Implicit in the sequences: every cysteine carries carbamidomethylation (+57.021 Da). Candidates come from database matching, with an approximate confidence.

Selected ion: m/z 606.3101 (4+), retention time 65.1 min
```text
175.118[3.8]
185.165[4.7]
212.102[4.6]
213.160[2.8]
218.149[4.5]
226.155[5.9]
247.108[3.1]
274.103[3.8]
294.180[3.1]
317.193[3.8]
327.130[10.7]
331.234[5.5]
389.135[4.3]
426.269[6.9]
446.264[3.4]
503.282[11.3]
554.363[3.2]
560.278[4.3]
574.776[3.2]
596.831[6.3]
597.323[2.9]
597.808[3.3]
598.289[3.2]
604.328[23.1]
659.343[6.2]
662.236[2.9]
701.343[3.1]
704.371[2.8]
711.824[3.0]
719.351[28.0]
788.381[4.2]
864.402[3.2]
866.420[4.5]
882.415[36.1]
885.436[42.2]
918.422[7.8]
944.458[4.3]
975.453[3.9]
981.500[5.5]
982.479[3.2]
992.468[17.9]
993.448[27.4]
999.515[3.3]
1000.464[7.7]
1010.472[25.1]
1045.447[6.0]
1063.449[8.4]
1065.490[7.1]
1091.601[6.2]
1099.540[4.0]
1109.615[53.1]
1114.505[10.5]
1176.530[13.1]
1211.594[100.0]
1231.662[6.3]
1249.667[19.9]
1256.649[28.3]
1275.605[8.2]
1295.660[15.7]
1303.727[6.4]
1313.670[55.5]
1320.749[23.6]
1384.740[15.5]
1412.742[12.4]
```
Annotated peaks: 218.149 -> y2, 331.234 -> y3, 446.264 -> y4, 503.282 -> y5, 604.328 -> y6, 719.351 -> y7, 882.415 -> y8, 1010.472 -> y9, 226.155 -> b2, 426.269 -> b4, 554.363 -> b5, 1109.615 -> b10, 1256.649 -> b11, 1313.670 -> b12, 1412.742 -> b13, 701.343 -> y7-H2O, 864.402 -> y8-H2O, 992.468 -> y9-H2O, 993.448 -> y9-NH3, 574.776 -> y11-H2O++, 1091.601 -> b10-H2O, 1249.667 -> b12-CH4SO, 1295.660 -> b12-H2O, 1384.740 -> a13, 274.103 -> DTG internal
Hits:
1) KPTVKPELTDM(+15.99)GVQYDTGDLAK (near certain)
Chemical formula: C105H172N26O37S
Precursor error: +0.6 ppm
Intensity explained: 54%
Bond coverage: 14 of 21
Observed mass: 2421.211 Da

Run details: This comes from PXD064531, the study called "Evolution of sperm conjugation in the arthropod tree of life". Enzyme: trypsin. The mass spectrometer used for acquisition was Orbitrap Fusion Lumos.